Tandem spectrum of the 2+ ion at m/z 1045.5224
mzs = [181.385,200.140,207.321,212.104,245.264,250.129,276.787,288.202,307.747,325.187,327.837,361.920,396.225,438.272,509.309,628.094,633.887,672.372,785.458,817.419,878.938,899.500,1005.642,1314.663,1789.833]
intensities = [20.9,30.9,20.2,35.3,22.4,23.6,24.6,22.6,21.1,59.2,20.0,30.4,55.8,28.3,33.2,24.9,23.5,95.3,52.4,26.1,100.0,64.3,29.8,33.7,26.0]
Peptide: IPNLAYINWNDQSNLALM, highly likely
Modifications: none
Elemental formula: C94H144N24O28S
Bonds covered: 6 of 17
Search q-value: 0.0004
Species: Saccharomyces cerevisiae
Measured neutral mass: 2089.030 Da
Annotation: 672.372: b6 | 899.500: b8 | 325.187: b3 | 396.225: int. PNLA | 785.458: b7 | 509.309: b5 | 438.272: b4

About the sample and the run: The sample was sourced from Saccharomyces cerevisiae. Enzyme: trypsin. Spectrometer: Orbitrap Fusion Lumos. Note that fragments of known charge are reported as if singly charged.